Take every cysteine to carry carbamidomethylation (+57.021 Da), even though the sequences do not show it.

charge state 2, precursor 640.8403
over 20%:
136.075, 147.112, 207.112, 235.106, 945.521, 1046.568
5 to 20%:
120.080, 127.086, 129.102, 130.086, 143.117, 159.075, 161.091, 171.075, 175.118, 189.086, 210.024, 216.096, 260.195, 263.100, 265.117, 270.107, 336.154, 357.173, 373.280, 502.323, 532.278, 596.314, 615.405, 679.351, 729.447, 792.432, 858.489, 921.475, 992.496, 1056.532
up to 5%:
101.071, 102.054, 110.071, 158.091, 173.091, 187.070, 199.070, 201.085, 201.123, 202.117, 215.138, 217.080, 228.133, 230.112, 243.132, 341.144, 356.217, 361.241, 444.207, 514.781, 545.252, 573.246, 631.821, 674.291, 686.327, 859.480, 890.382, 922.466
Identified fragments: y1 +K (147.112); y2 +L (260.195); y3 +L (373.280); y4 +E (502.323); y5 +I (615.405); y6 +N (729.447); y7 +E (858.489); y8 +S (945.521); y9 +T (1046.568); b2 +AY (235.106); b3 +T (336.154); y1-H2O (129.102); y1-NH3 (130.086); y9-H2O^2 (514.781); y10-H2O^2 (596.314); b8-H2O (890.382); a2 (207.112); internal TS-CO (161.091); internal TS-H2O (171.075); internal TS (189.086); internal SE-H2O (199.070); internal IE-CO (215.138); internal SE (217.080); internal NI (228.133); internal IE (243.132); internal YT (265.117); internal IEL (356.217); internal ENI (357.173); internal SENI (444.207); immonium E (102.054); immonium Y (136.075)
Best match: AYTSENIELLK
Probability: 99%
Close rivals: n/a
Chemical formula: C57H93N13O20
Calculated monoisotopic mass: 1279.6660 Da
Mass error: +0.1 ppm
Matched intensity: 73%
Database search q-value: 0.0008
Source protein: formate--tetrahydrofolate ligase (fthS, Q54G53)
Residues: 423-433
Taxon: Dictyostelium discoideum
Measured neutral mass: 1279.666 Da
Order not fixed by the main ion series: A1-Y2

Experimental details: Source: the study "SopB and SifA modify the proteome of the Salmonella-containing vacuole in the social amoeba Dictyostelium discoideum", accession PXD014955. The study's record names Dictyostelium discoideum and Salmonella enterica subsp. enterica serovar Typhimurium str. 14028S. Sample details: fraction: gel slice 5. The proteins had been digested by trypsin. Which instrument and fragmentation? Q Exactive and HCD.